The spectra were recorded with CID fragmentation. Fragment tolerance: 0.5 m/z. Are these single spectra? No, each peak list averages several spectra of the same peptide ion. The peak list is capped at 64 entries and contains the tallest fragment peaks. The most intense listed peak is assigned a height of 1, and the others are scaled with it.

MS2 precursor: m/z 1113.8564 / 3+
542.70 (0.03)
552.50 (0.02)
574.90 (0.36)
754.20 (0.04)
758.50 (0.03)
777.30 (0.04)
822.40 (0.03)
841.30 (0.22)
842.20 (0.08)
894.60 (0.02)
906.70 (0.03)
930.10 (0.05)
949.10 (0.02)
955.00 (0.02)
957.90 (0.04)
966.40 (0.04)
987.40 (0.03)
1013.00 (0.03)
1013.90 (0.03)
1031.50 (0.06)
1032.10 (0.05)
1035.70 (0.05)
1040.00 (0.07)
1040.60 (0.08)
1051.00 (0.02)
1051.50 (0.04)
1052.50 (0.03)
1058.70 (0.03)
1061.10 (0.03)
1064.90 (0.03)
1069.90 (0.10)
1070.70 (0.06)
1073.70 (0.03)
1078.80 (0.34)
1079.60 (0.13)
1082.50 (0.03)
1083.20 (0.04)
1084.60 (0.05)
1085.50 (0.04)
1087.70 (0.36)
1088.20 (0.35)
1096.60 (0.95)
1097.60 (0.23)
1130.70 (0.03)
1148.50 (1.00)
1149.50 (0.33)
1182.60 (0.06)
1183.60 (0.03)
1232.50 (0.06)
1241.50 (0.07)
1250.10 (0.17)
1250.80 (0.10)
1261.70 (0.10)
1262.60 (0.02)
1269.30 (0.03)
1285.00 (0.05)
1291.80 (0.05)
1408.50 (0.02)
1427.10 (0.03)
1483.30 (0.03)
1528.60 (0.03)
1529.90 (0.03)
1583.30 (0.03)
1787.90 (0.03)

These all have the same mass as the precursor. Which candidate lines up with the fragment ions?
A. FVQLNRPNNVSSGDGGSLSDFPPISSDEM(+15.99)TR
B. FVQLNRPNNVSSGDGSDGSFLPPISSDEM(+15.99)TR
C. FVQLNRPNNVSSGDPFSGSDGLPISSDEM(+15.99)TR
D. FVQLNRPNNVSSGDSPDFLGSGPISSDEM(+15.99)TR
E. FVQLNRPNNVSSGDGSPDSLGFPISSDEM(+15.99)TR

(B)
How many b and y ions match? 22 for A, 28 for B, 20 for C, 18 for D and 18 for E.

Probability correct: 99%
Annotated peaks:
y_6	754.20
y_7	841.30
y_9	1051.50
y_10	1148.50
y_10 2+	574.90
y_11	1261.70
y_25 2+	1291.80
y_28 2+	1483.30
b_6	758.50
b_10	1182.60
b_14	1528.60
b_17	1787.90
b_17 2+	894.60
b_19 2+	966.40
b_20 2+	1040.00
b_21 2+	1096.60
b_24 2+	1250.10
b_30 2+	1583.30
b_21-H2O 2+	1087.70
y_7 isotope	842.20
y_10 isotope	1149.50
b_10 isotope	1183.60
y_11 isotope	1262.60